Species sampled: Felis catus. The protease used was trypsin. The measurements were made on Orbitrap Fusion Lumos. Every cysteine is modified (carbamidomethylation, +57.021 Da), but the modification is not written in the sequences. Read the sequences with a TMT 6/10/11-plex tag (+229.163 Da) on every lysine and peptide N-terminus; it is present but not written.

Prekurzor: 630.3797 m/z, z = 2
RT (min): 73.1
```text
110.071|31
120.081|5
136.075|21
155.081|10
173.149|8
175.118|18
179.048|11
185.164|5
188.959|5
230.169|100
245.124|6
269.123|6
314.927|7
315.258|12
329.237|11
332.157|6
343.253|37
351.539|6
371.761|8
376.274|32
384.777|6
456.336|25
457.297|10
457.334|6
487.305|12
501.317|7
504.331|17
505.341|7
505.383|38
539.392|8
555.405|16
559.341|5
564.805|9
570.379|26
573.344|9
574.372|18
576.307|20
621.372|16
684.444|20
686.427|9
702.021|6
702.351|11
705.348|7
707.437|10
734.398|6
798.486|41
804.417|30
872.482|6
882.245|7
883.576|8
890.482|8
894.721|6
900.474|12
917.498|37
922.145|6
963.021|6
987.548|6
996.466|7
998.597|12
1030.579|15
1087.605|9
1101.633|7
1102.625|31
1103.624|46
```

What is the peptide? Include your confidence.
1. LIVENLSSR	99%

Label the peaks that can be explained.
175.118: y1, 576.307: y5, 705.348: y6, 804.417: y7, 917.498: y8, 343.253: b1, 456.336: b2, 555.405: b3, 684.444: b4, 798.486: b5, 998.597: b7, 245.124: y2-17, 332.157: y3-17, 900.474: y8-17, 315.258: a1, 621.372: p-18^2, 230.169: intact tag